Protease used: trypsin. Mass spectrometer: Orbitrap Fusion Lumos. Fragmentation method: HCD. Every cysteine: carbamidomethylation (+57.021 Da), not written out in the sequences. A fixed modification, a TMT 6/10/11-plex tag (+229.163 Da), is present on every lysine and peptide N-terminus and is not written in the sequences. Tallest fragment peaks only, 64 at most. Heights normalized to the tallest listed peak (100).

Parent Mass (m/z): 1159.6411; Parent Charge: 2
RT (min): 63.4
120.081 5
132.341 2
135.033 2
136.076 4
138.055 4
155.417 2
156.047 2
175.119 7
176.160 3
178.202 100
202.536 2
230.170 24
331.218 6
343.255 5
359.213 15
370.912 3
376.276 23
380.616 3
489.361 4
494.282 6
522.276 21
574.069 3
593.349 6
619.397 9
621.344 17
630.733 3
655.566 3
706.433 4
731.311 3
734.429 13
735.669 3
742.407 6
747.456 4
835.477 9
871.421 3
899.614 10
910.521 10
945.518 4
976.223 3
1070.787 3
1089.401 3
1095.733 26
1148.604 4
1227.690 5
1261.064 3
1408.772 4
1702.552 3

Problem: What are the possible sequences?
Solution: EYVLTQQGFIYQGSVK
ID confidence: 0.99
Also possible: none

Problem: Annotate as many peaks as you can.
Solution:
376.276  y1 +K
619.397  y4 +GSV
747.456  y5 +Q
910.521  y6 +Y
1227.690  y9 +GFI
742.407  y11++ +QQ
359.213  b1 +E
522.276  b2 +Y
621.344  b3 +V
734.429  b4 +L
835.477  b5 +T
1408.772  b10
945.518  b6-H2O
331.218  a1
494.282  a2
593.349  a3
706.433  a4
120.081  imm F
136.076  imm Y
230.170  whole tag

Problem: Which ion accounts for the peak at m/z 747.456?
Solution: The peak at m/z 747.456 is the ion y5, which here means the last 5 residues (QGSVK), charge 1+.

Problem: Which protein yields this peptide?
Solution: Protein-glutamine gamma-glutamyltransferase 2 (Tgm2, P21981), residues 158 to 173.